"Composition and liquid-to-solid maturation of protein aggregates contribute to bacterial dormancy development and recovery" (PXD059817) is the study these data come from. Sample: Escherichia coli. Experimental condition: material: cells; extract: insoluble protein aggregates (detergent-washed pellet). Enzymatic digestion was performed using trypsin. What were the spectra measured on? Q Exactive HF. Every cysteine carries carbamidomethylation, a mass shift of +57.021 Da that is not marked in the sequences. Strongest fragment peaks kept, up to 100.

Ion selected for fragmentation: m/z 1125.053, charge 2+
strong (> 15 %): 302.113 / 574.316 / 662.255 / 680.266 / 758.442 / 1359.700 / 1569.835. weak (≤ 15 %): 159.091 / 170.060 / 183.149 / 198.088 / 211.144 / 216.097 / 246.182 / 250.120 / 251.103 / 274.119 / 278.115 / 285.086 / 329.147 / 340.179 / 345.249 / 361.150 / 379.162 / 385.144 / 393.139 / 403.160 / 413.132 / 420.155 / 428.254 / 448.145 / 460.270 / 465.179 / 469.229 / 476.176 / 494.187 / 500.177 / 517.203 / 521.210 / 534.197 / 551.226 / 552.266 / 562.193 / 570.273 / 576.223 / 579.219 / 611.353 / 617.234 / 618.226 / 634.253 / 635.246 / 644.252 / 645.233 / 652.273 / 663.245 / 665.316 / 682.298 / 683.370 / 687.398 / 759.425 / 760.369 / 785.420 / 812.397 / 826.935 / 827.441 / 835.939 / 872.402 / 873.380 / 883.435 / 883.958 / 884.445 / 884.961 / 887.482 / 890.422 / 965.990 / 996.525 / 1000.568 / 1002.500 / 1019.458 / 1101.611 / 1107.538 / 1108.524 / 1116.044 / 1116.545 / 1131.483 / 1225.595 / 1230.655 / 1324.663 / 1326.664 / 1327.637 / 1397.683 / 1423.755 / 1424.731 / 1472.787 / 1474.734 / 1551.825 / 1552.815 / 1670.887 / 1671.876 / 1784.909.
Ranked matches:
#1 WDYNTPIEETLEALNDVVK | very high, 99%
Modified residues: none; Explained intensity: 78%; Backbone bonds with an ion: 16 of 18; Residues the ladder does not order: W1-D2, V18-K19
What each peak is:
1569.835  y14
302.113  b2
680.266  b5
1359.700  y12
758.442  y7
662.255  b5-H2O
574.316  y5
887.482  y8
1101.611  y10
1230.655  y11
687.398  y6
1671.876  y15 iso1
663.245  b5-NH3
1116.545  p-NH3++
465.179  b3
159.091  imm W
1670.887  y15
1000.568  y9
379.162  int YNT
278.115  int YN
579.219  b4
785.420  y14++
216.097  int NT
246.182  y2
494.187  int DYNT
562.193  b4-NH3
1784.909  y16
1552.815  y14-NH3
1116.044  p-H2O++
652.273  a5
361.150  int YNT-H2O
469.229  int PIEE
1472.787  y13
884.445  y16-NH3++
460.270  y4
827.441  y15-NH3++
345.249  y3
965.990  y17-NH3++
835.939  y15++
570.273  int PIEET
393.139  int DYN
1551.825  y14-H2O
183.149  int PI-CO
873.380  b7-NH3
826.935  y15-H2O++
211.144  int PI
551.226  a4
329.147  int NDV
872.402  b7-H2O
274.119  a2
198.088  int NT-H2O
250.120  int YN-CO
883.958  y16-H2O++
1019.458  b8